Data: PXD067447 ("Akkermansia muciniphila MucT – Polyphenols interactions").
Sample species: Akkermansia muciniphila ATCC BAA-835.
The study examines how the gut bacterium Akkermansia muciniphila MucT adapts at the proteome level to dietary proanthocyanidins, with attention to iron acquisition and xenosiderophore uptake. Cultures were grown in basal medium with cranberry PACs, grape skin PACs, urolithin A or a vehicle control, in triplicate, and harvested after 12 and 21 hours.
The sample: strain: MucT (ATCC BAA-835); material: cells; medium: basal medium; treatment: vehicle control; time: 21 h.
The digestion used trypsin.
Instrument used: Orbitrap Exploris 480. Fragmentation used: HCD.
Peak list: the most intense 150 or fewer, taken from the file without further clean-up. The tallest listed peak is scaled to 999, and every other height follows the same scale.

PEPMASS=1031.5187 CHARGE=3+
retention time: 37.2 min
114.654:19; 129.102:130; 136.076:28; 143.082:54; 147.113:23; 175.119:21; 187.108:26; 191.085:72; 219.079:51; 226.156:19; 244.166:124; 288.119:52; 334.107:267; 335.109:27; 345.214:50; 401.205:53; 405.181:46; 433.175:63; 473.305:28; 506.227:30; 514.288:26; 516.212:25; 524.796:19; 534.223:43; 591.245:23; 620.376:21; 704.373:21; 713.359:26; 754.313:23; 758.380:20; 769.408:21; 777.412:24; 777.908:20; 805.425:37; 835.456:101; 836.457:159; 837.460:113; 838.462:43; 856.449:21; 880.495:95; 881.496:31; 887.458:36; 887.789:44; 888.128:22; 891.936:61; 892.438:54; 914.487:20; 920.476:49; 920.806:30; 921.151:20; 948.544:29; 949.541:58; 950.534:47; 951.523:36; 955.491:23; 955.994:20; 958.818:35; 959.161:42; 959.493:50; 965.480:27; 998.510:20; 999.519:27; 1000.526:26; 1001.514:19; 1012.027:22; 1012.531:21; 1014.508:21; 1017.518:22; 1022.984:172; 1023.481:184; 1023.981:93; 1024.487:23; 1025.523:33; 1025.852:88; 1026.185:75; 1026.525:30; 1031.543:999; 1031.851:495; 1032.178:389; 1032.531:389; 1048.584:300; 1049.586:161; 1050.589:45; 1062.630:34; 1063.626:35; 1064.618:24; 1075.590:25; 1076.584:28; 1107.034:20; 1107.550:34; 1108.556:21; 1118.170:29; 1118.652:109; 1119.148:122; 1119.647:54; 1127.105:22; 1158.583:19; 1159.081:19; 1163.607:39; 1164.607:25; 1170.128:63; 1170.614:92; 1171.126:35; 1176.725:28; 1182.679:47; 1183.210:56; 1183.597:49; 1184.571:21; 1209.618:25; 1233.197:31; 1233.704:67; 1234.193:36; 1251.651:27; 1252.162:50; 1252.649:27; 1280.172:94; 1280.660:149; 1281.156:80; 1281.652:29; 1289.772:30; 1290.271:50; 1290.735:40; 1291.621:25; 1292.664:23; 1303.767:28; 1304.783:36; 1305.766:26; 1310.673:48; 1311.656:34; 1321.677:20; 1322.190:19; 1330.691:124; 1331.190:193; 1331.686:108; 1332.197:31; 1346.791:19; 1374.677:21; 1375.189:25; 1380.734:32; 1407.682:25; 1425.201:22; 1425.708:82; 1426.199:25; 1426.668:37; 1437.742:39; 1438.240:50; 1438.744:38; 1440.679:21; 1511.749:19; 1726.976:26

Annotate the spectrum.
y1-H2O = 129.102, imm(Y) = 136.076, y1 = 147.113, a2 = 191.085, b2 = 219.079, y2-H2O = 226.156, y2 = 244.166, b3 = 334.107, b3 isotope = 335.109, y3 = 345.214, a4 = 405.181, b4 = 433.175, y4 = 473.305, a5 = 506.227, b5-H2O = 516.212, y9++ = 524.796, b5 = 534.223, b6 = 591.245, y5 = 620.376, int. PAPYFK = 704.373, y12++ = 713.359, b7 = 754.313, y13++ = 777.412, y13++ isotope = 777.908, y7 = 880.495, y7 isotope = 881.496, b17++ = 891.936, b17++ isotope = 892.438, y8 = 951.523, y17++ = 955.491, y17++ isotope = 955.994, b18++ = 965.480, y18++ = 1012.027, y18++ isotope = 1012.531, b19++ = 1022.984, b19++ isotope = 1023.481, b19++ 2nd isotope = 1023.981, b19++ 3rd isotope = 1024.487, p-H2O+++ = 1025.523, p-NH3+++ = 1025.852, p-NH3+++ isotope = 1026.185, p-NH3+++ 2nd isotope = 1026.525, y9 = 1048.584, y9 isotope = 1049.586, y9 2nd isotope = 1050.589, b21++ = 1107.034, y10 = 1163.607, y10 isotope = 1164.607, y21++ = 1170.128, y22++ = 1251.651, y22++ isotope = 1252.162, y23++ = 1280.172, y11-H2O = 1292.664, y11 = 1310.673, y24-H2O++ = 1321.677, y24++ = 1330.691, y24++ isotope = 1331.190, y24++ 2nd isotope = 1331.686, y24++ 3rd isotope = 1332.197, b25++ = 1374.677, b25++ isotope = 1375.189, y12-H2O = 1407.682, b26++ = 1425.201, y12 = 1425.708, y26++ = 1437.742, y26++ isotope = 1438.240, y26++ 2nd isotope = 1438.744, b14 = 1440.679

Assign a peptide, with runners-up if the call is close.
- SMDVTGYSTKIAGEVKDFDPAPYFKTPK | 0.99

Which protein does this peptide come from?
3-oxoacyl-[acyl-carrier-protein] synthase 2 (Amuc_1327, B2UKM8), residues 40 to 67.

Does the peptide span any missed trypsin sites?
3, C-terminal to K10, K16 and K25.

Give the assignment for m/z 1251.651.
The identity of the m/z 1251.651 peak is y22++: the last 22 residues (YSTKIAGEVKDFDPAPYFKTPK), charge 2+.

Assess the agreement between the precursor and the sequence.
theoretical_mz=1031.5144; error=+4.2 ppm.